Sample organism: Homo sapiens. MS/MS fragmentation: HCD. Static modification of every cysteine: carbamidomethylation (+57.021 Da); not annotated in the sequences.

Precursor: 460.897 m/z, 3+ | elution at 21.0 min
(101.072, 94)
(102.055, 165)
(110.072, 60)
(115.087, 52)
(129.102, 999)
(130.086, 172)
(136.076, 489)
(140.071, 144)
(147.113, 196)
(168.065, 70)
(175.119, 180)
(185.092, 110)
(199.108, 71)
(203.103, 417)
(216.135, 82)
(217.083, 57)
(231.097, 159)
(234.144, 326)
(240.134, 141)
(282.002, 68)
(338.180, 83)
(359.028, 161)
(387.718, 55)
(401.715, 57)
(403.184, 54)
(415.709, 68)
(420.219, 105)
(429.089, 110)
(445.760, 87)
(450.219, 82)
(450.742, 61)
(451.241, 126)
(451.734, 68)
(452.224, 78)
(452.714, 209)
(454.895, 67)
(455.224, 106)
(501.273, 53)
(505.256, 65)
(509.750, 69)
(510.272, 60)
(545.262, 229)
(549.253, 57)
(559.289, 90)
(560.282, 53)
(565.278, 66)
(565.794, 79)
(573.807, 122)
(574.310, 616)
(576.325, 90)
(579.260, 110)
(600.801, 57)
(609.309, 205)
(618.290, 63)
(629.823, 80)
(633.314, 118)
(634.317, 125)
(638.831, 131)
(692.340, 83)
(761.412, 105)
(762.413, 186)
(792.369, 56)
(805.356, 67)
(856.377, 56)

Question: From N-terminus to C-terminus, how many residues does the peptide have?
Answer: 11 residues long.

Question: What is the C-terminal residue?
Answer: K, that is, lysine.

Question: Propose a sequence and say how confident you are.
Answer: YKRQPEESESK (very high, 99%)

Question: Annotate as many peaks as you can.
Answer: y1 = 147.113; y2 = 234.144; y4 = 450.219; y5 = 579.260; y7 = 805.356; y7^2+ = 403.184; y9^2+ = 545.262; y10^2+ = 609.309; b4 = 576.325; b6^2+ = 401.715; b8^2+ = 509.750; y1-H2O = 129.102; y1-NH3 = 130.086; y2-H2O = 216.135; y10-NH3^2+ = 600.801; parent-H2O^3+ = 454.895; parent-NH3^3+ = 455.224; imm Q = 101.072; imm E = 102.055; imm Y = 136.076

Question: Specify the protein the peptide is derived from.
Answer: Protein SON (SON, P18583), residues 129 to 139.

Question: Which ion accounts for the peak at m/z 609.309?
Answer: What appears at m/z 609.309 is y10^2+, namely the last 10 residues (KRQPEESESK), charge 2+.

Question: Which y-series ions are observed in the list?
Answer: y1, y2, y4, y5, y7, y9 and y10.